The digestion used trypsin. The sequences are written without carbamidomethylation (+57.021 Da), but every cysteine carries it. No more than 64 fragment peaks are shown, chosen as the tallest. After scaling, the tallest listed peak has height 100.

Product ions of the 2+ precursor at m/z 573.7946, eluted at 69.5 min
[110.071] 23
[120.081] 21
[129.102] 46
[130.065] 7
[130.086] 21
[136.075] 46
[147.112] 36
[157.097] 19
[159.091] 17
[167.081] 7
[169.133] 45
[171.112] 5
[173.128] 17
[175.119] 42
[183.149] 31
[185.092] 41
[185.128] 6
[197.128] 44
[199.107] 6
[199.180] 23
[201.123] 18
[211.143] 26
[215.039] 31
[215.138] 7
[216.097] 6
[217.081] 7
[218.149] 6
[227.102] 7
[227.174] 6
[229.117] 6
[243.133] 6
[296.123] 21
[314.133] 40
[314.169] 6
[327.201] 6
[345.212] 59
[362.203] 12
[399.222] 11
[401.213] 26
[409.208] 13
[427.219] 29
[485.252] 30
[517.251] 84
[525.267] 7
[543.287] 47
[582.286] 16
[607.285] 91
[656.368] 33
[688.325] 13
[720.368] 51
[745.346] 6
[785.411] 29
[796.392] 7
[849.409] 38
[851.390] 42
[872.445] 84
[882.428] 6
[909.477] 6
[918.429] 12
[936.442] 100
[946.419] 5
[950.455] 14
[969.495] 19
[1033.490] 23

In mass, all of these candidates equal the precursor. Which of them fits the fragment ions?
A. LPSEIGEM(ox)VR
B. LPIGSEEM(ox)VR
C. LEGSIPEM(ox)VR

A

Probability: 0.99
Marked peaks:
y8+: 936.442
y5+: 607.285
y8-CH4SO+: 872.445
y9++: 517.251
y6+: 720.368
y5-CH4SO+: 543.287
y1+: 175.119
internal PSE: 314.133
y7+: 849.409
y6-CH4SO+: 656.368
a2+: 183.149
y9-CH4SO++: 485.252
y7-CH4SO+: 785.411
b4+: 427.219
b2+: 211.143
y9+: 1033.490
internal PSE-H2O: 296.123
y9-CH4SO+: 969.495
b4-H2O+: 409.208
y8-H2O+: 918.429
a4+: 399.222